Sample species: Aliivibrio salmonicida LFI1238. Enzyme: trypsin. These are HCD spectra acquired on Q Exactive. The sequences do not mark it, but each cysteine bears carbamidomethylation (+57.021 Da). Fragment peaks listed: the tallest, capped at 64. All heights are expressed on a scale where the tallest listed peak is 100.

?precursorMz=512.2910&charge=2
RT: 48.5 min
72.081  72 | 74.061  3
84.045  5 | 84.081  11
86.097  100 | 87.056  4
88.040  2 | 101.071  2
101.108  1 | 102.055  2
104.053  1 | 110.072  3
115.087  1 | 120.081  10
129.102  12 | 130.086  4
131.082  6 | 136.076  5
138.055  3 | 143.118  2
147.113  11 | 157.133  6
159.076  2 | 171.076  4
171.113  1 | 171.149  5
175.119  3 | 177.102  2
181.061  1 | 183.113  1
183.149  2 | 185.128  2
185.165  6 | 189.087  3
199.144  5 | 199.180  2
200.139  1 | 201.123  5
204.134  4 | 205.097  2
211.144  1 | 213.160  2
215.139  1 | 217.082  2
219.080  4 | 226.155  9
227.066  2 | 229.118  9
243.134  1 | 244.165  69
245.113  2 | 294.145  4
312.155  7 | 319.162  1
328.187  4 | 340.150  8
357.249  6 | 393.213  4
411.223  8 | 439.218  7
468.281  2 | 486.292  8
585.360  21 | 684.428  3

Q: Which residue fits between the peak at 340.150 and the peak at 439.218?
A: The spacing comes out at 99.068. That corresponds to valine (V), residue mass 99.068.

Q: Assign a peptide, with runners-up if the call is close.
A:
1) [Gln->pyro-Glu]-QDLVVEIPK [almost certain, 99%]

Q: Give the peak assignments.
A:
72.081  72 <immonium V> | 74.061  3 <?>
84.045  5 <a1> | 84.081  11 <immonium K-17>
86.097  100 <immonium L/I> | 87.056  4 <?>
88.040  2 <immonium D> | 101.071  2 <immonium Q>
101.108  1 <immonium K> | 102.055  2 <immonium E>
104.053  1 <?> | 110.072  3 <?>
115.087  1 <?> | 120.081  10 <?>
129.102  12 <y1-18> | 130.086  4 <y1-17>
131.082  6 <?> | 136.076  5 <?>
138.055  3 <?> | 143.118  2 <?>
147.113  11 <y1> | 157.133  6 <?>
159.076  2 <?> | 171.076  4 <?>
171.113  1 <?> | 171.149  5 <int(VV-28)>
175.119  3 <?> | 177.102  2 <?>
181.061  1 <?> | 183.113  1 <?>
183.149  2 <int(IP-28)> | 185.128  2 <?>
185.165  6 <int(LV-28)> | 189.087  3 <?>
199.144  5 <int(VV)> | 199.180  2 <?>
200.139  1 <?> | 201.123  5 <int(DL-28)>
204.134  4 <?> | 205.097  2 <?>
211.144  1 <int(IP)> | 213.160  2 <int(LV)>
215.139  1 <int(EI-28)> | 217.082  2 <?>
219.080  4 <?> | 226.155  9 <y2-18>
227.066  2 <b2> | 229.118  9 <int(DL)>
243.134  1 <int(EI)> | 244.165  69 <y2>
245.113  2 <?> | 294.145  4 <?>
312.155  7 <a3> | 319.162  1 <?>
328.187  4 <int(DLV)> | 340.150  8 <b3>
357.249  6 <y3> | 393.213  4 <?>
411.223  8 <a4> | 439.218  7 <b4>
468.281  2 <y4-18> | 486.292  8 <y4>
585.360  21 <y5> | 684.428  3 <y6>

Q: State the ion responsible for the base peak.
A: m/z 86.097, ion immonium L/I, the immonium ion of leucine or isoleucine.

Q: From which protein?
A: 2Fe-2S ferredoxin (fdx, B6EGY0), residues 94 to 102.